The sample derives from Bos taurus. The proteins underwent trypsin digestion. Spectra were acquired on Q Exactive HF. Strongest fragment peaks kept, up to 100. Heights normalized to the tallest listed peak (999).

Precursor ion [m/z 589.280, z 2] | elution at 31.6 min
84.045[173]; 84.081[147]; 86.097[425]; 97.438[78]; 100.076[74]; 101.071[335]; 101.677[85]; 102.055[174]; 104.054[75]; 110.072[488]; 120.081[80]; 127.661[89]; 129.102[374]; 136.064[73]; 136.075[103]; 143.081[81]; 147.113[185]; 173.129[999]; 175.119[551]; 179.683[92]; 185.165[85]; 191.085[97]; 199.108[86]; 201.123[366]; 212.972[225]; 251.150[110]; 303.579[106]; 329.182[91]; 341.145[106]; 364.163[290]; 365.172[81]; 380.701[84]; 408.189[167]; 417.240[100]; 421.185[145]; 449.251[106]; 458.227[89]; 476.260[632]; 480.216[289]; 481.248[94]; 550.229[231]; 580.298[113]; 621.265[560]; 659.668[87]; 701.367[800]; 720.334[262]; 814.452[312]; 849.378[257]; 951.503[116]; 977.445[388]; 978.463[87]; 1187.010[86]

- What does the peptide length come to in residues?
  The peptide has 10 residues.

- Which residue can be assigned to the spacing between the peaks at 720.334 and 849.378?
  For a gap of 129.044, the match is glutamate (E), with residue mass 129.043.

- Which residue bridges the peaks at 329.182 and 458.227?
  The gap equals 129.045 and corresponds to glutamate (E), which has a residue mass of 129.043.

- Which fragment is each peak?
  175.119 = y1 | 421.185 = y3 | 550.229 = y4 | 621.265 = y5 | 720.334 = y6 | 849.378 = y7 | 977.445 = y8 | 201.123 = b2 | 329.182 = b3 | 458.227 = b4 | 480.216 = y8-H2O++ | 173.129 = a2 | 84.045 = imm. E-H2O | 101.071 = imm. Q | 102.055 = imm. E | 104.054 = imm. M

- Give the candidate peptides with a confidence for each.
  TVQEVAEMDR
Confidence: high
Close rivals: -

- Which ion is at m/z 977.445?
  You are looking at y8 at m/z 977.445, which corresponds to the last 8 residues (QEVAEMDR), charge 1+.